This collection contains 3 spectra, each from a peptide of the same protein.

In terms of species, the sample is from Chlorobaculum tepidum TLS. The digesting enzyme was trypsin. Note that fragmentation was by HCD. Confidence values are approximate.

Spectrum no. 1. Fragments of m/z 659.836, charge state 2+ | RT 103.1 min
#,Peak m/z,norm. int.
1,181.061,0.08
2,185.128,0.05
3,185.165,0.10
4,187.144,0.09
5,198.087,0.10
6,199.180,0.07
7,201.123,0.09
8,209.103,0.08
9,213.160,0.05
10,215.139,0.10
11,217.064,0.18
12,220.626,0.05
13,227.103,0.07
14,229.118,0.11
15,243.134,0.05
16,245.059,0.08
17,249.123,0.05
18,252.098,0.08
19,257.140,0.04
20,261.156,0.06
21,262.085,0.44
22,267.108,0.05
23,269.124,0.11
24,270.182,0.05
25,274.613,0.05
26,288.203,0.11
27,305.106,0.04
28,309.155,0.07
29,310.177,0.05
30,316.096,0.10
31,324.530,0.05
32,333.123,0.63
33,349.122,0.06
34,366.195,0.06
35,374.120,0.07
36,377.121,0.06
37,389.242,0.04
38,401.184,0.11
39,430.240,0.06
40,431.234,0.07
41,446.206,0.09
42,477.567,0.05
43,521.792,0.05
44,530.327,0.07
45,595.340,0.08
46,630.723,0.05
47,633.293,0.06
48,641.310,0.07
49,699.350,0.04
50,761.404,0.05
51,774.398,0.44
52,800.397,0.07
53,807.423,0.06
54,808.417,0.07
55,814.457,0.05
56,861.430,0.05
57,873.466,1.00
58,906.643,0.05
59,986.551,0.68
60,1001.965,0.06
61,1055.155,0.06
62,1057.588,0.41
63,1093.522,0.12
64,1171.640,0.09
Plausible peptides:
1) M[+15.9949]NALVDEEIIR 99%
Assignments: 185.128 -> internal-AL; 185.165 -> internal-LV-CO; 198.087 -> b2-CH4SO; 213.160 -> internal-LV; 215.139 -> internal-EI-CO; 243.134 -> internal-EI; 245.059 -> b2-NH3; 262.085 -> b2; 269.124 -> b3-CH4SO; 288.203 -> y2; 316.096 -> b3-NH3; 333.123 -> b3; 374.120 -> internal-DEE; 446.206 -> b4; 530.327 -> y4; 774.398 -> y6; 873.466 -> y7; 986.551 -> y8; 1057.588 -> y9; 1171.640 -> y10

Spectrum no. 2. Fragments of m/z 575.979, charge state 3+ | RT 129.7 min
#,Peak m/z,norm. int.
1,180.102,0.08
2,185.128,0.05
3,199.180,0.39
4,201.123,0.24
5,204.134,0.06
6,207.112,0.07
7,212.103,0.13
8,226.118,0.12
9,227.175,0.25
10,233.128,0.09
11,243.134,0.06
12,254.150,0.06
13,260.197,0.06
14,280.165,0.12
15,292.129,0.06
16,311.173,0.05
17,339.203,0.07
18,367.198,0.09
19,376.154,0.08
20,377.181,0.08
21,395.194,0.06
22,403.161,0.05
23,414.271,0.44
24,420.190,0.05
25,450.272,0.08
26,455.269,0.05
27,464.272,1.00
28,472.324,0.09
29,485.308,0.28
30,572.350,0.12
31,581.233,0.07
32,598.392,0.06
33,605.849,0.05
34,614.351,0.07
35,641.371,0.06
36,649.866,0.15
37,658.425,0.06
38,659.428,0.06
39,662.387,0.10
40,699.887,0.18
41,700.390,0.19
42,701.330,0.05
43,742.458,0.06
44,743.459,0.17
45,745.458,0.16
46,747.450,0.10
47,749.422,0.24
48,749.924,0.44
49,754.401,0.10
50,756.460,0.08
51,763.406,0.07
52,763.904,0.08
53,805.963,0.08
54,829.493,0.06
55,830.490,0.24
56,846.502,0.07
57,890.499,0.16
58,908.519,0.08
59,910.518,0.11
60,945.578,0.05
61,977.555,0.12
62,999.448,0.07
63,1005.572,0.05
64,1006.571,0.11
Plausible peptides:
1) SLEDAGAHVVYGLPGLK 99%
Assignments: 201.123 -> b2; 260.197 -> y2; 414.271 -> y4; 605.849 -> y12^2+; 641.371 -> y13^2+; 747.450 -> y7; 754.401 -> y15-H2O^2+; 763.406 -> y15^2+; 763.904 -> y15^2+ isotope; 829.493 -> y8-NH3; 846.502 -> y8; 945.578 -> y9

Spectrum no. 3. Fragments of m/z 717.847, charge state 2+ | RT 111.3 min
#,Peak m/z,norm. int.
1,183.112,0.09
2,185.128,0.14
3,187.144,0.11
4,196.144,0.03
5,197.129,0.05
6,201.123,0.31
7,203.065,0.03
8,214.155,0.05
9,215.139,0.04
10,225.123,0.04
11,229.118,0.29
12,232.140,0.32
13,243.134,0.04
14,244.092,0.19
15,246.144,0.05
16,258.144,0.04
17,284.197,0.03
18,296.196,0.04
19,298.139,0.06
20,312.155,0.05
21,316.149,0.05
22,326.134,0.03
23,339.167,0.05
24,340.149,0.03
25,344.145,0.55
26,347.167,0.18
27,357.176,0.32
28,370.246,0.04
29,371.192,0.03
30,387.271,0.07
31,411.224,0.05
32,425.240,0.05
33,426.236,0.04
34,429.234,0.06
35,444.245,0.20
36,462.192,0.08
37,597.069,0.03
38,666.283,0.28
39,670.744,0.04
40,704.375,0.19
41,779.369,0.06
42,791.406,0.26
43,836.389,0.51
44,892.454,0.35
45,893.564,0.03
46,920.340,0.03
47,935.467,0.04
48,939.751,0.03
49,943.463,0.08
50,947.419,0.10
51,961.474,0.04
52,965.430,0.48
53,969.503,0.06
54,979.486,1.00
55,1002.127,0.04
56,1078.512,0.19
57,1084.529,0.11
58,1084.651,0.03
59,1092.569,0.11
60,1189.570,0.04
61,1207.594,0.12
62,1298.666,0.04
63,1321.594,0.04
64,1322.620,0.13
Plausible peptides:
1) LDQIEGLGFDDGR 99%
Assignments: 201.123 -> a2; 229.118 -> b2; 232.140 -> y2; 339.167 -> b3-H2O; 340.149 -> b3-NH3; 347.167 -> y3; 357.176 -> b3; 371.192 -> internal-QIE; 462.192 -> y4; 666.283 -> y6; 779.369 -> y7; 836.389 -> y8; 947.419 -> y9-H2O; 965.430 -> y9; 1078.512 -> y10; 1321.594 -> y12
Probably mixed in: LDDISTSGMELVR [z=2] - 344.145 -> b3; 387.271 -> y3; 704.375 -> y6; 791.406 -> y7; 892.454 -> y8; 979.486 -> y9; 1092.569 -> y10; 1207.594 -> y11; 1322.620 -> y12

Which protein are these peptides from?
Polyphosphate kinase 2 (ppk2, O68984).

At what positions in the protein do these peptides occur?
LDQIEGLGFDDGR (207-219), SLEDAGAHVVYGLPGLK (437-453), MNALVDEEIIR (557-567).

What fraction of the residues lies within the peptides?
The coverage comes to 41 of 714 residues, or 6%.